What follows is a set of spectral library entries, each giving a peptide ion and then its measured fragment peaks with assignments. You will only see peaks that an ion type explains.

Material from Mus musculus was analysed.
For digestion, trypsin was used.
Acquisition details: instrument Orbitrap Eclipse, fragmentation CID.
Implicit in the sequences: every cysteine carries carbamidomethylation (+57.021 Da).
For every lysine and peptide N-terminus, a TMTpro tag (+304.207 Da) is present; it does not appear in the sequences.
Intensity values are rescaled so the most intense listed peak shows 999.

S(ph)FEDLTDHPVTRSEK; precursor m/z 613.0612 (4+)
1192.506 55 <b7>
1094.530 146 <b7-H3PO4>
878.457 52 <b5-H3PO4>
863.349 128 <b4>
851.456 44 <y12++>
793.942 32 <y11++>
765.373 375 <b4-H3PO4>
737.401 191 <y10++>
728.396 33 <y10-H2O++>
686.878 157 <y9++>
667.391 33 <y3>
665.287 72 <b8++>
660.010 42 <y14+++>
650.345 92 <b3-H3PO4>
629.365 286 <y8++>
616.298 61 <b8-H3PO4++>
567.974 137 <y12+++>
560.835 999 <y7++>
529.632 419 <y11+++>
521.302 45 <b2-H3PO4>
512.310 38 <y6++>
492.271 53 <y10+++ 13C>
491.937 52 <y10+++>
462.774 34 <y5++>
458.254 48 <y9+++>
451.319 148 <y1>
419.912 205 <y8+++>
305.214 36 <whole tag>
Probability correct: 99%

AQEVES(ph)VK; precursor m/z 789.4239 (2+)
1185.571 67 <y7-NH3>
1029.552 999 <b7-H3PO4>
1010.455 74 <b6-H2O>
976.563 237 <y6-H3PO4>
945.497 90 <y5>
930.485 588 <b6-H3PO4>
861.463 592 <b5>
847.521 472 <y5-H3PO4>
780.416 256 <p-H2O++>
748.453 269 <y4-H3PO4>
732.421 483 <b4>
717.386 135 <y3>
704.428 85 <a4>
633.352 694 <b3>
619.410 400 <y3-H3PO4>
550.388 489 <y2>
504.310 259 <b2>
451.320 889 <y1>
376.251 520 <b1>
348.257 107 <a1>
305.214 132 <whole tag>
Probability correct: 99%

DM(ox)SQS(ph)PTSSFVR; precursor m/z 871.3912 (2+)
1567.663 45 <b11>
1469.686 32 <b11-H3PO4>
1322.543 88 <y11>
1224.566 91 <y11-H3PO4>
1216.485 45 <b8-H2O>
1129.455 44 <b7-H2O>
862.388 48 <p-H2O++>
851.388 414 <b5-H3PO4>
839.392 999 <p-CH4SO++>
793.419 541 <y7>
782.369 51 <b4>
775.406 54 <y7-H2O>
595.319 57 <y5>
508.288 77 <y4>
420.241 145 <b1>
Probability correct: 99%